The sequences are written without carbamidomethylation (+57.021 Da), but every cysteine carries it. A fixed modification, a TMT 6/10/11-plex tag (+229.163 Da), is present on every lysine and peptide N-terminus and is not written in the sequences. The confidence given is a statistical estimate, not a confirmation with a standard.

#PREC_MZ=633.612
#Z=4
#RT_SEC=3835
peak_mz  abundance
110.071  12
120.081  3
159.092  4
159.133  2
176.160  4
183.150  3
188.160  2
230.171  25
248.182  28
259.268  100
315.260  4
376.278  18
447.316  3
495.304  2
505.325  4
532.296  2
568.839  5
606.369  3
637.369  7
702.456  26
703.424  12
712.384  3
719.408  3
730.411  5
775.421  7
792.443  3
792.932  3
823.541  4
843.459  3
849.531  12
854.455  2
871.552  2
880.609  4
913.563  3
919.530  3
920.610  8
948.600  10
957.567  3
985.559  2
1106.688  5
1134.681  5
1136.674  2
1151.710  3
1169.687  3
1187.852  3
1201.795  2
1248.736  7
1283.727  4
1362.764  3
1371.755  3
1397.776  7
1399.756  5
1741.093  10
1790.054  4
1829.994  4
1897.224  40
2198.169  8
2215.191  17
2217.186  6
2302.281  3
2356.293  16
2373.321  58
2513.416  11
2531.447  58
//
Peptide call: KDFVWNNCEFKK
Certainty: secure, 99%
Alternative assignments: none found
Modifications: only the fixed ones
Elemental formula: C106[13C]16H187N23[15N]4O28S
Calculated monoisotopic mass: 2530.4178 Da
Intensity explained: 33%
Bond coverage: 9 of 11
Source protein: Fatty-acid peroxygenase (cypC, O31440)
Order not shown by the fragments: K1-D2, F10-K11
Annotation:
120.081,immonium F
159.092,immonium W
230.171,tag ion
376.278,y1
505.325,y4²⁺
702.456,b2
849.531,b3
880.609,y3
920.610,a4
948.600,b4
1106.688,a5
1134.681,b5
1169.687,y5
1248.736,b6
1283.727,y6
1362.764,b7
1397.776,y7
1829.994,y10
2531.447,p

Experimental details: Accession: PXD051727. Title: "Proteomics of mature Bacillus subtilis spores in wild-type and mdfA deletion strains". Biological source: Bacillus subtilis PY79. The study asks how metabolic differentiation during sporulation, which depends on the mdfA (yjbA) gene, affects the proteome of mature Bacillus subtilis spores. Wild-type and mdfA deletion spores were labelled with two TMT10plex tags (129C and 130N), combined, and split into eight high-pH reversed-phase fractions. Sample conditions: strain: PY79; material: mature spores; extract: high pH reversed-phase peptide fraction; fraction: 7. The protease used was trypsin. Instrument: Orbitrap Fusion.